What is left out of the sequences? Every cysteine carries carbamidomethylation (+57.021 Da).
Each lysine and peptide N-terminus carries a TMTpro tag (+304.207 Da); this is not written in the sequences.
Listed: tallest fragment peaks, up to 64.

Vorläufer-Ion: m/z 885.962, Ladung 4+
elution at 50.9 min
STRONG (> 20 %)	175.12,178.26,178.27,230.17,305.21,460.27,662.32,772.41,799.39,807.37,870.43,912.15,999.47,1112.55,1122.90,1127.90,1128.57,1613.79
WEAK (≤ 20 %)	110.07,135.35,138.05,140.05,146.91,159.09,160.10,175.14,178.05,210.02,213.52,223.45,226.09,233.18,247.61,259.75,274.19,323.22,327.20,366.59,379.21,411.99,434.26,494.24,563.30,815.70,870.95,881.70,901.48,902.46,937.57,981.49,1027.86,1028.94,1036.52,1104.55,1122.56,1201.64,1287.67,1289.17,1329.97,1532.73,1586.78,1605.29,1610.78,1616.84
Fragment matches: 175.12 y1; 274.19 y2; 460.27 y3; 662.32 y5; 799.39 y6; 870.43 y7; 999.47 y8; 1112.55 y9; 901.48 y12++; 912.15 y17+++; 1036.52 y20+++; 434.26 b1; 563.30 b2; 807.37 b4; 1027.86 b18+++; 1122.90 b20+++; 881.70 precursor-NH3++++; 110.07 H immonium; 159.09 W immonium; 305.21 cleaved tag
Candidate: EEEDGQWKEEQKLEAHSDWVR, probability 99%
Molecular formula: C137[13C]21H241N35[15N]6O50
Share of listed intensity explained: 44%
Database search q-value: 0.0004
Source protein: Protein SEC13 homolog (Sec13, Q9D1M0)
Residues: 196-216
Order not fixed by the main ion series: E3-D4, G5-E9, E10-K12, S17-D18

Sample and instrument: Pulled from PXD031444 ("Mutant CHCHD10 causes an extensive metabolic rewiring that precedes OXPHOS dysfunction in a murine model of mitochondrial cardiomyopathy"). The sample derives from Mus musculus. Sample details: material: heart. The protein sample was treated with trypsin for digestion. Spectra from Orbitrap Fusion Lumos, fragmentation method HCD.